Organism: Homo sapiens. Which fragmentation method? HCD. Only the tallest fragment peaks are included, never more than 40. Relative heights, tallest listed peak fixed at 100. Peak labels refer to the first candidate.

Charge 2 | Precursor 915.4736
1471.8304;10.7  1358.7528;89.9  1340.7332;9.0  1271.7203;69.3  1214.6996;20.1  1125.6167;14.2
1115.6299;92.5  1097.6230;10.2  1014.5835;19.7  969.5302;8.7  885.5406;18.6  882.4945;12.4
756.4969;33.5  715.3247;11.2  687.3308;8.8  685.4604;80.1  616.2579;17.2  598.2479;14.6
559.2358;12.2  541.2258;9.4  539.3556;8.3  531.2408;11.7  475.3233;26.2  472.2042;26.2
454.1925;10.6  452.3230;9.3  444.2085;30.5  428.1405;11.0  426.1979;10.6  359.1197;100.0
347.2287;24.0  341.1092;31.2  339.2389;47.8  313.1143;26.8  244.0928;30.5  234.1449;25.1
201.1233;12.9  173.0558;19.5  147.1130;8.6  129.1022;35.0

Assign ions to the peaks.
147.1130 -> y1, 234.1449 -> y2, 347.2287 -> y3, 475.3233 -> y4, 685.4604 -> y6, 756.4969 -> y7, 885.5406 -> y8, 1014.5835 -> y9, 1115.6299 -> y10, 1214.6996 -> y11, 1271.7203 -> y12, 1358.7528 -> y13, 1471.8304 -> y14, 173.0558 -> b2, 244.0928 -> b3, 359.1197 -> b4, 472.2042 -> b5, 559.2358 -> b6, 616.2579 -> b7, 715.3247 -> b8, 129.1022 -> y1-H2O, 1097.6230 -> y10-H2O, 1340.7332 -> y13-H2O, 341.1092 -> b4-H2O, 454.1925 -> b5-H2O, 541.2258 -> b6-H2O, 598.2479 -> b7-H2O, 444.2085 -> a5, 531.2408 -> a6, 687.3308 -> a8, 201.1233 -> internal LS, 339.2389 -> internal PLK, 452.3230 -> internal PLKL, 539.3556 -> internal PLKLS

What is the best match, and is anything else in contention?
{"N[+0.9840]GADLSGVTEEAPLKLSK": "confident"}

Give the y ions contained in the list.
y1, y2, y3, y4, y6, y7, y8, y9, y10, y11, y12, y13 and y14.